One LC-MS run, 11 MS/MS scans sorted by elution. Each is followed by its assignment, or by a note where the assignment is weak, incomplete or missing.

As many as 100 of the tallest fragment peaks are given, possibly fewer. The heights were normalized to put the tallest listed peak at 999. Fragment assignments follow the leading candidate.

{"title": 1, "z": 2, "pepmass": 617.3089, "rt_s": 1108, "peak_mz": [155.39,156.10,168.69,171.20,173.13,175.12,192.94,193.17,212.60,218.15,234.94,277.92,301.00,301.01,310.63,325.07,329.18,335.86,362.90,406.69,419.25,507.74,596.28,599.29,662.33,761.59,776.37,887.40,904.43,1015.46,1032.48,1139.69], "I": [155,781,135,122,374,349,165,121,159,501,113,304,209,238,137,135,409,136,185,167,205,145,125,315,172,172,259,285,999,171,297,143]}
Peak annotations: 173.13 (a1), 175.12 (y1), 329.18 (b2), 419.25 (y3), 507.74 (y8-H2O(2+)), 662.33 (y5), 776.37 (y6), 887.40 (y7-NH3), 904.43 (y7), 1015.46 (y8-NH3), 1032.48 (y8)
ID: K(+72.02)QQNNEMLR with an M+1 precursor (probable)

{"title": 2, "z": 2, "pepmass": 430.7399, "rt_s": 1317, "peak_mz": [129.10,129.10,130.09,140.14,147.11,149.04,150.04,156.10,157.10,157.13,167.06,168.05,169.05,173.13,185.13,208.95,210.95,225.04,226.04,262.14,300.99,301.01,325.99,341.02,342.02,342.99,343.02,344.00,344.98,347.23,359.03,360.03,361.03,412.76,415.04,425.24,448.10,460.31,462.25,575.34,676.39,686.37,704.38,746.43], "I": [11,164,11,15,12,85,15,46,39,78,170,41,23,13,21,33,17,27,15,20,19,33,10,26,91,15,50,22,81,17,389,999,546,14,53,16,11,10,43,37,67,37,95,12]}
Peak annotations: 129.10 (a2), 130.09 (y1-NH3), 147.11 (y1), 157.10 (b2), 262.14 (y2), 462.25 (y3), 575.34 (y4), 686.37 (y5-H2O), 704.38 (y5)
ID: GVELK(+72.02)DK (possible)

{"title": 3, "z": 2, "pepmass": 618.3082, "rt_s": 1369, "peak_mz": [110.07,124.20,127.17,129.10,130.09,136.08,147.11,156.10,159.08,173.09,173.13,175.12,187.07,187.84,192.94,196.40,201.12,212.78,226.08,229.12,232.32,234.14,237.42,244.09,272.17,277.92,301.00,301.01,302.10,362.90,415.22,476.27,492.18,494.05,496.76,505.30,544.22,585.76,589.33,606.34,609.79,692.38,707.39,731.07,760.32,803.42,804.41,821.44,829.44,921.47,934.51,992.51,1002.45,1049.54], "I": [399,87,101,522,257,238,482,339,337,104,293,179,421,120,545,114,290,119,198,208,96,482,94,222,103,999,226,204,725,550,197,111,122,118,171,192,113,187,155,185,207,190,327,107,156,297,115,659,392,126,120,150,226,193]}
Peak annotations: 129.10 (y1-H2O), 130.09 (y1-NH3), 147.11 (y1), 159.08 (a2), 187.07 (b2), 302.10 (b3), 505.30 (y4), 606.34 (y5), 707.39 (y6), 803.42 (y7-H2O), 804.41 (y7-NH3), 821.44 (y7), 934.51 (y8), 1049.54 (y9)
ID: DADLNTTSAK(+72.02)K (probable)

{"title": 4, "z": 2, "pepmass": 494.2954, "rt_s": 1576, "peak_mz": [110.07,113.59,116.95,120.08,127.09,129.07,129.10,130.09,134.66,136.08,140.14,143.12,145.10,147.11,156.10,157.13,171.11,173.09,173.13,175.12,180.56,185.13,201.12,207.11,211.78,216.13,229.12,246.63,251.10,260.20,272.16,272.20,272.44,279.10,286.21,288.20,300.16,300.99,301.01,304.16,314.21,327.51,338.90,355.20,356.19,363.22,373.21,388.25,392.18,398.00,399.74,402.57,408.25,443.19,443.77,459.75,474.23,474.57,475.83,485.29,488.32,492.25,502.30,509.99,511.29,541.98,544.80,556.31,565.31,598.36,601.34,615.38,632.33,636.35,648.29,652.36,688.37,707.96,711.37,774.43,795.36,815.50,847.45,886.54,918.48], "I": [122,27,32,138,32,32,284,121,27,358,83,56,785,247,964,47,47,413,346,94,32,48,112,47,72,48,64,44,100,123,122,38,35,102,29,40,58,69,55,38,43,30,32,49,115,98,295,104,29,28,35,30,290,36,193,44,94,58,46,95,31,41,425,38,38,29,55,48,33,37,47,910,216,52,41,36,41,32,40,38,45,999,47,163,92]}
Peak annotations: 129.07 (int(GA)), 129.10 (y1-H2O), 130.09 (y1-NH3), 145.10 (a2), 147.11 (y1), 157.13 (int(AL-CO)), 173.09 (b2), 185.13 (int(AL)), 260.20 (y2), 272.16 (int(AK(+72.02))), 314.21 (y3-NH3), 355.20 (b3-H2O), 356.19 (int(LNGA)), 373.21 (b3), 388.25 (y4), 399.74 (y7-NH3(2+)), 408.25 (y7(2+)), 443.77 (y8(2+)), 485.29 (p-H2O(2+)), 502.30 (y5), 598.36 (y6-NH3), 615.38 (y6), 711.37 (b7-NH3), 815.50 (y7), 886.54 (y8)
ID: TAK(+72.02)LNGALK (probable)

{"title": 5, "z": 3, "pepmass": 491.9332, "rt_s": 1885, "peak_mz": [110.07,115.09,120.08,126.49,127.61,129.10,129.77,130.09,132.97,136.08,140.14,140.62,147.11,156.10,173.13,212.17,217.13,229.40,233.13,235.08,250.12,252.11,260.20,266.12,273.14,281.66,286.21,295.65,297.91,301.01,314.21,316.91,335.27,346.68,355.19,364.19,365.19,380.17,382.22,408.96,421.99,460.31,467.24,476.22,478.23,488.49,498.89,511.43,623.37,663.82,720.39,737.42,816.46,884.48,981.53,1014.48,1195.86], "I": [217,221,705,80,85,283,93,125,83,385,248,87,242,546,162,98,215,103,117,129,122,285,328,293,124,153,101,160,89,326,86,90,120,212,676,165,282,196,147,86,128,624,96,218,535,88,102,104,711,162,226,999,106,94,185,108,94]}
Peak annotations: 110.07 (imm. H), 120.08 (imm. F), 129.10 (y1-H2O), 130.09 (y1-NH3), 136.08 (imm. Y), 147.11 (y1), 252.11 (int(NH)), 260.20 (y2), 266.12 (int(HQ)), 286.21 (int(K(+72.02)I-CO)), 295.65 (b5(2+)), 314.21 (int(K(+72.02)I)), 364.19 (int(YK(+72.02))), 365.19 (b3), 380.17 (int(NHQ)), 460.31 (y3), 476.22 (b4-NH3), 478.23 (int(NYK(+72.02))), 623.37 (y4), 720.39 (y5-NH3), 737.42 (y5), 884.48 (y6), 981.53 (y7), 1014.48 (b8)
ID: LNHQPFNYK(+72.02)IK (probable)

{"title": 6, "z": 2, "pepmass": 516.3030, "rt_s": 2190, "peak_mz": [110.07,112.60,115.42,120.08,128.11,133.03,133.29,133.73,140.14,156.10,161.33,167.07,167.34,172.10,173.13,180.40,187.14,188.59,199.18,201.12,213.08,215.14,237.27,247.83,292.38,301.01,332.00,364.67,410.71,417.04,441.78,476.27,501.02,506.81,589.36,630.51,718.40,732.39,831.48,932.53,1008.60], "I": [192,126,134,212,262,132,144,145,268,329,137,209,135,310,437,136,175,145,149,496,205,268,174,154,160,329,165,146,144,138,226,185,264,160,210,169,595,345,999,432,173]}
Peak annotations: 173.13 (a2), 201.12 (b2), 476.27 (y3), 589.36 (y4), 718.40 (y5), 831.48 (y6), 932.53 (y7)
ID: VTLELKEK(+72.02) (likely); else VTLELK(+72.02)EK (unlikely)
The site of the modification is ambiguous.

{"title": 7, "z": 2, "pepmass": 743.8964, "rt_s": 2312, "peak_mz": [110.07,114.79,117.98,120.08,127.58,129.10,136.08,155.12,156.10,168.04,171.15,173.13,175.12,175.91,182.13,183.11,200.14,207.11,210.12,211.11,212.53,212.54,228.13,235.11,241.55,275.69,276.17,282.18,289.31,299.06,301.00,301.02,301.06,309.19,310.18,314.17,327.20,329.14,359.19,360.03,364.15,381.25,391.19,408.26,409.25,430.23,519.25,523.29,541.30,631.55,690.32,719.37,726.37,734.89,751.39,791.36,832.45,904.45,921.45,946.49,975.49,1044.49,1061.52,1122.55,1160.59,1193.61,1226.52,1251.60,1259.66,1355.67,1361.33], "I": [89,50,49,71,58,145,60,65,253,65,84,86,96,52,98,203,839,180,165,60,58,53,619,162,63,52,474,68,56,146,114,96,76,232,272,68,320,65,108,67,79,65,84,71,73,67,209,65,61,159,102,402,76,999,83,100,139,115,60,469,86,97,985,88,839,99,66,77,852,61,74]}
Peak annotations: 175.12 (y1), 200.14 (a2), 210.12 (b2-H2O), 211.11 (b2-NH3), 228.13 (b2), 276.17 (y2), 309.19 (b3-H2O), 310.18 (b3-NH3), 314.17 (int(VVD)), 327.20 (b3), 329.14 (int(VDN)), 391.19 (y3), 408.26 (b4-H2O), 409.25 (b4-NH3), 519.25 (y4), 523.29 (b5-H2O), 541.30 (b5), 719.37 (y5), 734.89 (p-H2O(2+)), 751.39 (b7-NH3), 832.45 (y6), 946.49 (y7), 1044.49 (y8-NH3), 1061.52 (y8), 1160.59 (y9), 1193.61 (b10-H2O), 1259.66 (y10)
ID: QVVVDNLK(+72.02)QDTR (probable)

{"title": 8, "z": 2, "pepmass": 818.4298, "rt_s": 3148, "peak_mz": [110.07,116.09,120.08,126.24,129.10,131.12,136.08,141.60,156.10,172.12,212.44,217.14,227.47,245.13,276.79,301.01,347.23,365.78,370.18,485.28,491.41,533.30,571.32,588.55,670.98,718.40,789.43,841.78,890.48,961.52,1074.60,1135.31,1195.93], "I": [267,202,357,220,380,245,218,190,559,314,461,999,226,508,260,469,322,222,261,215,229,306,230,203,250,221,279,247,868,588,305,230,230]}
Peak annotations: 129.10 (y1-H2O), 217.14 (a2), 245.13 (b2), 347.23 (y2), 718.40 (y5), 789.43 (y6), 890.48 (y7), 961.52 (y8), 1074.60 (y9)
ID: MLSTELATAEELK(+72.02)K (probable)

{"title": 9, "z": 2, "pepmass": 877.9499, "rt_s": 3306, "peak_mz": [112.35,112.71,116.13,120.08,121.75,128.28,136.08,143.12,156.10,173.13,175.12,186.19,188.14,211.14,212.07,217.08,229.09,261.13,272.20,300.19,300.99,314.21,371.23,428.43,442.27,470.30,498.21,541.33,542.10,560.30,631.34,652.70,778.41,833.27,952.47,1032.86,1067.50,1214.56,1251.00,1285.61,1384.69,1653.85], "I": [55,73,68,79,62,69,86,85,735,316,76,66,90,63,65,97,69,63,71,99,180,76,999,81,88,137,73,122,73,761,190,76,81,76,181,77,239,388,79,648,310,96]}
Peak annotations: 120.08 (imm. F), 143.12 (a2), 272.20 (int(K(+72.02)V-CO)), 300.19 (int(K(+72.02)V)), 314.21 (int(LK(+72.02))), 371.23 (b3), 470.30 (b4), 541.33 (b5), 560.30 (y5), 631.34 (y6), 778.41 (y7), 952.47 (y9), 1067.50 (y10), 1214.56 (y11), 1285.61 (y12), 1384.69 (y13)
ID: GLK(+72.02)VAFDSSFAPQTSK (probable)

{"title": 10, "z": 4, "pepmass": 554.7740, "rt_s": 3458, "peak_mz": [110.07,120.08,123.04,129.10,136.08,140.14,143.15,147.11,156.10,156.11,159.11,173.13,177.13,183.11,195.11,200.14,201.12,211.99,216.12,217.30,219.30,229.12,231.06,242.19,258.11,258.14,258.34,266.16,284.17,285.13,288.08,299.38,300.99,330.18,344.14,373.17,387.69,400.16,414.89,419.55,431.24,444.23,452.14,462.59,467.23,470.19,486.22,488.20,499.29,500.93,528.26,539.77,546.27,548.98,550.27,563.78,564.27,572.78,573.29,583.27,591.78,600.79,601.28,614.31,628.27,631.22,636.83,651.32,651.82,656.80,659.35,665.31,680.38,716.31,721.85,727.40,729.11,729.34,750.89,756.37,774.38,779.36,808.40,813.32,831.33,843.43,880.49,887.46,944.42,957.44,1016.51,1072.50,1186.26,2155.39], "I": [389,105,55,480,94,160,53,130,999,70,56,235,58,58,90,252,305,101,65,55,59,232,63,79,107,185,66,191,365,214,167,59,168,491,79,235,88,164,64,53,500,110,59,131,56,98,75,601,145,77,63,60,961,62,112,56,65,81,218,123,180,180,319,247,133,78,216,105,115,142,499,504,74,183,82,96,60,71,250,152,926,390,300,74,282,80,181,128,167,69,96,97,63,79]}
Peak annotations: no ion series assigned
ID: no reliable match

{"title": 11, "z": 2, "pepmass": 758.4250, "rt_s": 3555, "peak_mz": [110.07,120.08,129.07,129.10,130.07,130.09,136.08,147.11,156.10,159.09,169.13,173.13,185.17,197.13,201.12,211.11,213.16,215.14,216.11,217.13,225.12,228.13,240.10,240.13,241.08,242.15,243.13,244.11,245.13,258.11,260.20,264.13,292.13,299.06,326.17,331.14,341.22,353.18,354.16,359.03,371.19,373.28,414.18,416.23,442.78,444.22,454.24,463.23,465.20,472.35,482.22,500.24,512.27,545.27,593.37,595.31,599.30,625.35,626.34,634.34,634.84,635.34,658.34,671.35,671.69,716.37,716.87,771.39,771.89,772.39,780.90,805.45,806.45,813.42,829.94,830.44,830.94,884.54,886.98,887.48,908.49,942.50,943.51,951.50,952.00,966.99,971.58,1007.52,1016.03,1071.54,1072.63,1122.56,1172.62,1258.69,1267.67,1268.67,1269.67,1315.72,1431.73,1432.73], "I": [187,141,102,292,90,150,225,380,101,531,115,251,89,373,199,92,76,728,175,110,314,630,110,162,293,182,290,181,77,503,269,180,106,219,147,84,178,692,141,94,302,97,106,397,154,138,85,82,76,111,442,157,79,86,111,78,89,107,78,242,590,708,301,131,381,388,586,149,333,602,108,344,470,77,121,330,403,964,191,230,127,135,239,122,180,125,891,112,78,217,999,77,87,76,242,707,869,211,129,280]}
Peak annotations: 129.10 (y1-H2O), 130.09 (y1-NH3), 147.11 (y1), 159.09 (imm. W), 173.13 (a2), 201.12 (b2), 240.13 (b3-H2O), 260.20 (y2), 331.14 (int(SGW)), 373.28 (y3), 416.23 (a4), 442.78 (y7(2+)), 444.22 (b4), 472.35 (y4), 500.24 (int(SPK(+72.02)D)), 512.27 (int(PK(+72.02)DV)), 545.27 (b5), 625.35 (int(PK(+72.02)DVI)), 884.54 (y7), 971.58 (y8), 1072.63 (y9), 1258.69 (y10), 1315.72 (y11)
ID: LSGWTSPK(+72.02)DVILK (probable)

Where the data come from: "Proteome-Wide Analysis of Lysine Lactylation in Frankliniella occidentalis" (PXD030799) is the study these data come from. Biological source: Frankliniella sp. BIOUG14947-G11. Whole thrips ground in liquid nitrogen, urea lysis, TCA precipitation, trypsin digestion, anti-L-lactyllysine antibody immunoaffinity enrichment; nanoLC reversed-phase C18, 60 min gradient, Orbitrap data-dependent MS/MS (HCD). Sample details: material: whole insect; extract: anti-lactyllysine immunoaffinity enrichment. Protein digestion was performed with trypsin. Data were collected with HCD fragmentation on Q Exactive HF.